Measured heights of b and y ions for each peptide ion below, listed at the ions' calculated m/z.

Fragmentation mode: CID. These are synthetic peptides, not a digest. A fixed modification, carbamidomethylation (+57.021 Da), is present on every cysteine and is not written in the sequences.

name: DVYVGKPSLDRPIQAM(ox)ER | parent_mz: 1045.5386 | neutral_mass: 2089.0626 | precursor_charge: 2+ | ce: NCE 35
860.43 Th, 20 <y7>
988.03 Th, 100 <y17 2+>
1016.53 Th, 50 <y8>
1074.55 Th, 50 <b10>

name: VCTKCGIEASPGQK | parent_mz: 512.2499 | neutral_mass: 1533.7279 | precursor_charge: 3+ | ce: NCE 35
215.13 Th, 2 <y4 2+>
258.64 Th, 2 <y5 2+>
260.11 Th, 11 <b2>
332.19 Th, 2 <y3>
358.68 Th, 1 <y7 2+>
361.15 Th, 3 <b3>
410.20 Th, 8 <b7 2+>
429.25 Th, 13 <y4>
474.72 Th, 12 <b8 2+>
516.28 Th, 2 <y5>
553.75 Th, 2 <b10 2+>
587.31 Th, 22 <y6>
638.32 Th, 100 <y12 2+>
706.30 Th, 2 <b6>
716.36 Th, 23 <y7>
718.34 Th, 31 <y13 2+>
819.39 Th, 6 <b7>

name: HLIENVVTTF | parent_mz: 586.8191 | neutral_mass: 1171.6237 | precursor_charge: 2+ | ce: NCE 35
166.09 Th, 6 <y1>
267.13 Th, 48 <y2>
368.18 Th, 45 <y3>
403.23 Th, 12 <b7 2+>
453.76 Th, 15 <b8 2+>
467.25 Th, 30 <y4>
493.28 Th, 6 <b4>
504.28 Th, 91 <b9 2+>
566.32 Th, 9 <y5>
680.36 Th, 3 <y6>
706.39 Th, 42 <b6>
805.46 Th, 100 <b7>
906.50 Th, 73 <b8>
1007.55 Th, 79 <b9>

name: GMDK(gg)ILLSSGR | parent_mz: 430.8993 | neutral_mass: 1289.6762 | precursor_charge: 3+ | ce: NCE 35
175.12 Th, 1 <y1>
189.07 Th, 5 <b2>
203.61 Th, 3 <y4 2+>
232.14 Th, 8 <y2>
260.15 Th, 22 <y5 2+>
304.10 Th, 2 <b3>
316.69 Th, 17 <y6 2+>
319.17 Th, 23 <y3>
330.16 Th, 6 <b5 2+>
373.23 Th, 53 <y7 2+>
386.70 Th, 62 <b6 2+>
406.20 Th, 100 <y4>
443.25 Th, 41 <b7 2+>
486.76 Th, 25 <b8 2+>
494.30 Th, 3 <y8 2+>
519.29 Th, 60 <y5>
530.28 Th, 16 <b9 2+>
546.23 Th, 4 <b4>
551.81 Th, 23 <y9 2+>
617.33 Th, 1 <y10 2+>
632.37 Th, 6 <y6>
659.32 Th, 22 <b5>
772.40 Th, 23 <b6>
885.49 Th, 2 <b7>

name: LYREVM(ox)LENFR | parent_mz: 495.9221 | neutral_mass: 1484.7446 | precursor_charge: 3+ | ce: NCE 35
175.12 Th, 3 <y1>
277.15 Th, 5 <b2>
322.19 Th, 9 <y2>
331.19 Th, 7 <b5 2+>
339.68 Th, 13 <y5 2+>
404.70 Th, 55 <b6 2+>
413.20 Th, 29 <y6 2+>
433.26 Th, 5 <b3>
436.23 Th, 58 <y3>
461.25 Th, 19 <b7 2+>
462.73 Th, 9 <y7 2+>
525.77 Th, 18 <b8 2+>
527.26 Th, 2 <y8 2+>
562.30 Th, 7 <b4>
565.27 Th, 62 <y4>
582.79 Th, 6 <b9 2+>
605.31 Th, 100 <y9 2+>
656.32 Th, 2 <b10 2+>
661.37 Th, 30 <b5>
678.36 Th, 89 <y5>
686.84 Th, 73 <y10 2+>
808.40 Th, 21 <b6>
825.39 Th, 10 <y6>
921.49 Th, 4 <b7>

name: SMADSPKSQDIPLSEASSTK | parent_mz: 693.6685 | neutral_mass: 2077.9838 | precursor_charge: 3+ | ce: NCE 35
219.08 Th, 2 <b2>
335.19 Th, 1 <y3>
405.14 Th, 1 <b4>
422.22 Th, 3 <y4>
460.24 Th, 56 <y9 2+>
492.18 Th, 5 <b5>
493.26 Th, 7 <y5>
516.78 Th, 2 <y10 2+>
524.22 Th, 11 <b10 2+>
580.77 Th, 58 <b11 2+>
589.23 Th, 1 <b6>
622.30 Th, 6 <y6>
629.29 Th, 6 <b12 2+>
681.84 Th, 7 <y13 2+>
685.83 Th, 7 <b13 2+>
709.34 Th, 17 <y7>
717.32 Th, 2 <b7>
729.35 Th, 5 <b14 2+>
793.87 Th, 3 <b15 2+>
794.41 Th, 6 <y15 2+>
822.42 Th, 6 <y8>
829.39 Th, 7 <b16 2+>
837.93 Th, 4 <y16 2+>
872.91 Th, 8 <b17 2+>
895.44 Th, 5 <y17 2+>
916.42 Th, 2 <b18 2+>
919.47 Th, 100 <y9>
930.96 Th, 19 <y18 2+>
932.41 Th, 3 <b9>
966.95 Th, 3 <b19 2+>
1032.56 Th, 2 <y10>
1047.44 Th, 17 <b10>
1160.53 Th, 33 <b11>

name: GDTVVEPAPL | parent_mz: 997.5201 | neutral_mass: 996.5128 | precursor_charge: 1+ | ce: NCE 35
300.19 Th, 3 <y3>
397.24 Th, 56 <y4>
472.24 Th, 3 <b5>
526.29 Th, 19 <y5>
601.28 Th, 21 <b6>
625.36 Th, 9 <y6>
698.34 Th, 3 <b7>
724.42 Th, 2 <y7>
769.37 Th, 100 <b8>
825.47 Th, 2 <y8>
866.43 Th, 4 <b9>